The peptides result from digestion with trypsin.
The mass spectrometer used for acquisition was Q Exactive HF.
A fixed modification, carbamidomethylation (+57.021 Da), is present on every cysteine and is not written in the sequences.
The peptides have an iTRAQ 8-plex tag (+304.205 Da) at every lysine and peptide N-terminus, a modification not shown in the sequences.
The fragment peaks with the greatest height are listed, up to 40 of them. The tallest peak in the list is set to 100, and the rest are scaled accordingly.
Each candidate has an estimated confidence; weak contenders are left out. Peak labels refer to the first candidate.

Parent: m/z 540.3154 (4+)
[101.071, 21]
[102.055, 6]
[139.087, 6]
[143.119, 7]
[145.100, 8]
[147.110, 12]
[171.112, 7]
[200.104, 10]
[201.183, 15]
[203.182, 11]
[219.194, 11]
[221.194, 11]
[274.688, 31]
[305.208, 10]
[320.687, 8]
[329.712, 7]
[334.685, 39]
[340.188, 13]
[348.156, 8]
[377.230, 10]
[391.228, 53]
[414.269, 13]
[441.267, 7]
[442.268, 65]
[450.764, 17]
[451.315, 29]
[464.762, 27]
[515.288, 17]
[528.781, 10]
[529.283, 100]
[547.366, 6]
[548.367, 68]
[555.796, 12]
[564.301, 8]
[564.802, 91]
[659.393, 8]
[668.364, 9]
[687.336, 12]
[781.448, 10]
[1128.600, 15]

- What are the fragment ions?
  y1+ +K: 451.32
y2+ +P: 548.37
y2++: 274.69
b1+ +H: 442.27
b3+ +PE: 668.36
b3++: 334.69
b4+ +L: 781.45
b4++: 391.23
b5++ +F: 464.76
b6++ +E: 529.28
b7+ +A: 1128.60
b7++: 564.80
b7-H2O++: 555.80
internal LG-CO: 143.12
internal LG: 171.11
internal AQ: 200.10
internal PEL: 340.19
internal FEA: 348.16
internal PELFEA: 687.34
imm. Q: 101.07
imm. E: 102.06

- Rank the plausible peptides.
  {"HPELFEALGIAQPK": "99%"}